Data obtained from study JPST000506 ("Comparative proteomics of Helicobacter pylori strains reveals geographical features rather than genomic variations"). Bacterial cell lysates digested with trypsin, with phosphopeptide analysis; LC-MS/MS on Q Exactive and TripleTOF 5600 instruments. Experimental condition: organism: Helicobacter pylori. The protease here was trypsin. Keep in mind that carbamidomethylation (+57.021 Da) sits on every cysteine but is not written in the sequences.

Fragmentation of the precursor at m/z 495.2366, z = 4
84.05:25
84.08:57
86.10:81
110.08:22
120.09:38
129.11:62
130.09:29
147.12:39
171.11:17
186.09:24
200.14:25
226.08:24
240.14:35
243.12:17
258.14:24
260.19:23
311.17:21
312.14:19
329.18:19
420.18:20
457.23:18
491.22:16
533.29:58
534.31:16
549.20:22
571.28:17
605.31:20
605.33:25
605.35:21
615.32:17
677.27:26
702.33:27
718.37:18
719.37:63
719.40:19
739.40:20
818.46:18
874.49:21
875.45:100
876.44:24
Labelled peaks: y2 (260.19), y6 (739.40), b2 (200.14), b3 (329.18), b4 (457.23), b5 (571.28), b3-18 (311.17)
First choice: KAEQNCQENHGQFFIK
Est. probability: 90%
Modified residues: only the fixed ones
Calculated monoisotopic mass: 1976.9163 Da
Matched intensity: 12%
Cleavages seen: 6 of 15
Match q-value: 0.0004
Protein match: DUF874 family protein (HK440_01520, A0AAE7AQD1)
Position in protein: 167-182
Neutral mass: 1976.917 Da